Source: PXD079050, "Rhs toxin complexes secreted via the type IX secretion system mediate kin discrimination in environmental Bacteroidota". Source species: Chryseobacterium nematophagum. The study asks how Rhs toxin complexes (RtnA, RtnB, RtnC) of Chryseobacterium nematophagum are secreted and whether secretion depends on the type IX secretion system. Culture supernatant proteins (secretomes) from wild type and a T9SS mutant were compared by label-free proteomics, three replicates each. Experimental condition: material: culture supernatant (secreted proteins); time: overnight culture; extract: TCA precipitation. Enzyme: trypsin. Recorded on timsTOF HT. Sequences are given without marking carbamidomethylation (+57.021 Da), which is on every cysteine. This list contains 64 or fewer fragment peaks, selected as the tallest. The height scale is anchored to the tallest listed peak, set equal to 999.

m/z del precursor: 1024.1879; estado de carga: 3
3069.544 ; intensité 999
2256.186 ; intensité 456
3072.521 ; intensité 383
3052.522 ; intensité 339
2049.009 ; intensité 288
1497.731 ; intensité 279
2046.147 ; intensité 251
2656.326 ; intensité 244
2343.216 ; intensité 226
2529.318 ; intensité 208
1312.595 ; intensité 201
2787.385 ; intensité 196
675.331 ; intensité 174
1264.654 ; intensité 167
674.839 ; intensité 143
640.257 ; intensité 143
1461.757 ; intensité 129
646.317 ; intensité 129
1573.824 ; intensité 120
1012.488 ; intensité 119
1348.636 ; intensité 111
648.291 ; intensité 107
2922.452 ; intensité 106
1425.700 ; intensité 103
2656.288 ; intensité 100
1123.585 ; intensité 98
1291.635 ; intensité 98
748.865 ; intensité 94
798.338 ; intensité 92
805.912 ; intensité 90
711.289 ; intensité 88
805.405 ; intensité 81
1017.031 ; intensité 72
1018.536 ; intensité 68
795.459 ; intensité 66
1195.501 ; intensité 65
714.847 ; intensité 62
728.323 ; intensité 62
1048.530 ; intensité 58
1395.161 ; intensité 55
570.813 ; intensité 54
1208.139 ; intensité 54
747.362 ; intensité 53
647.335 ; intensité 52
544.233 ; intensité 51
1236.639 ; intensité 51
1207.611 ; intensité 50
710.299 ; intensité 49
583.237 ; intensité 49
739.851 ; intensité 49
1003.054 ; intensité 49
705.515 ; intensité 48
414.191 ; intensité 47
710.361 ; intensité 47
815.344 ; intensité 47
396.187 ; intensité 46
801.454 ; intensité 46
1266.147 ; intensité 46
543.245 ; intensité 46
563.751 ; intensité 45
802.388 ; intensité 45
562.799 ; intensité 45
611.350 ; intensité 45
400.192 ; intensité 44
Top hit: QGVEEGGASPVDSVLAIIGPAGTDVSNMGSKK
How sure: 0.90
Elemental formula: C129H216N36O48S | Monoisotopic mass: 3069.5288 Da | Error: +4.2 ppm | Cleavages seen: 10 of 31 | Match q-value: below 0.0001 | Order not shown by the fragments: Q1-E4, P10-V14, A16-I17, P20-K32
Annotation: b4-H2O at 396.187, b4 at 414.191, b5 at 543.245, b6-NH3 at 583.237, b7-NH3 at 640.257, y13 2+ at 646.317, y14 2+ at 674.839, b8-H2O at 710.299, b8-NH3 at 711.289, b8 at 728.323, b9-NH3 at 798.338, b9 at 815.344, b13-H2O at 1195.501, y25 2+ at 1207.611, y27 2+ at 1264.654, y13 at 1291.635, b14 at 1312.595, y14 at 1348.636, b15 at 1425.700, y15 at 1461.757, y23 at 2256.186, y24 at 2343.216